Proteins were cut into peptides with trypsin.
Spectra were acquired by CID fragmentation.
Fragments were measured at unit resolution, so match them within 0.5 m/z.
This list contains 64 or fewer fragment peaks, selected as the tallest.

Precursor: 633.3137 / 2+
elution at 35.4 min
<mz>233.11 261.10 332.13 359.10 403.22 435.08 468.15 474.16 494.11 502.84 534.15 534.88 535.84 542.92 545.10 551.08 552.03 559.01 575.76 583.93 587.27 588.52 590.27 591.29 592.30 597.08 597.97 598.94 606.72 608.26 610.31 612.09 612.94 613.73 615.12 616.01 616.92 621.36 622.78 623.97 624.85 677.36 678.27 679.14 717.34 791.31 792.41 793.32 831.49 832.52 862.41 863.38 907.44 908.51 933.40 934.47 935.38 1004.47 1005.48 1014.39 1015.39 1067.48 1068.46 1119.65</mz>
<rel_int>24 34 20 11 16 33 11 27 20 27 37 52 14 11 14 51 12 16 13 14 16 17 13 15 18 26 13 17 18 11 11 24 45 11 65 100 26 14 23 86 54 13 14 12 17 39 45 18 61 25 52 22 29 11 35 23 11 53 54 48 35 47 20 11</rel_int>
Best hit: VVC[+57.0215]DPSYLANK
ID confidence: firm
Formula: C55H88N14O18S
Monoisotopic mass: 1264.6122 Da
Precursor mass error: +0.5 ppm
Bond coverage: 8 of 10
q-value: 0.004
Neutral mass: 1264.613 Da
Explained peaks:
ion	m/z
y2	261.10
y3	332.13
y5	608.26
y7	792.41
y8	907.44
y9	1067.48
y9++	534.15
y10++	583.93
b3	359.10
b4	474.16
b9	1005.48
b10	1119.65
y5-NH3	591.29
y6-H2O	677.36
parent-H2O++	623.97
y7 iso1	793.32
y8 iso1	908.51
y9 iso1	1068.46